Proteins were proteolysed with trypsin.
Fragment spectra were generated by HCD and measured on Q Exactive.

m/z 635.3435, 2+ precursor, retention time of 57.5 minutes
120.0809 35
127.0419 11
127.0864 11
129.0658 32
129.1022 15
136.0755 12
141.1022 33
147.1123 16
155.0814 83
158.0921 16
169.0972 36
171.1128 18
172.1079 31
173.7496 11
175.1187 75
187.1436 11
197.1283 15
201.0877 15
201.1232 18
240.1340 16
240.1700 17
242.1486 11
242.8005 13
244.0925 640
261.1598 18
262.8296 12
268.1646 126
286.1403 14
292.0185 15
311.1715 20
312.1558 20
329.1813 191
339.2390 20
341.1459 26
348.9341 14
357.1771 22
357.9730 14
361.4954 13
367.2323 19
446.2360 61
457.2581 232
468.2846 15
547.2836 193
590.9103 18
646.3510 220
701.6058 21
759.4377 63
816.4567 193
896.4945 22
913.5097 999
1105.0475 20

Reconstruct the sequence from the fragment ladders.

Taking the precursor at m/z 635.3435 with its charge of 2+, we get a neutral mass of 1268.672 Da.

We read the y series from the C-terminus, starting from water plus a proton (19.018):
y1 175.1187: +156.1009 = R
y? 446.2360: +271.1173 = maybe D + R; order not shown
y? 547.2836: +101.0476 = T
y? 646.3510: +99.0674 = V
y? 759.4377: +113.0867 = L/I
y? 816.4567: +57.0190 = G
y? 913.5097: +97.0530 = P
Difference between MH+ and the last y ion: 356.17 = a gap that this step does not resolve

b ladder, read from the N-terminal end, beginning with a proton (1.007):
b? 129.0658: +128.0585 = maybe Q, or A + G; order not shown
b? 244.0925: +115.0267 = D
b? 357.1771: +113.0846 = L/I

Putting the steps together: [128.0585 Da]DLPGLVT[271.1173 Da]R. This is not a full sequence. L is written for L/I.

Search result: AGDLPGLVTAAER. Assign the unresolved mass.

- AG: calculated 128.059, observed 128.0585
- AAE: calculated 271.117, observed 271.1173
The peptide's calculated mass is 1268.672 Da.

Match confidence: near certain, 99%
Fragment matches:
127.09 → internal-PG-CO
129.07 → b2
155.08 → internal-PG
158.09 → y1-NH3
171.11 → internal-GL
175.12 → y1
201.09 → internal-AE
201.12 → internal-VT
244.09 → b3
268.16 → internal-LPG
286.14 → internal-GDL
329.18 → a4
357.18 → b4
367.23 → internal-PGLV
446.24 → y4
457.26 → y9^2
468.28 → internal-PGLVT
547.28 → y5
646.35 → y6
759.44 → y7
816.46 → y8
913.51 → y9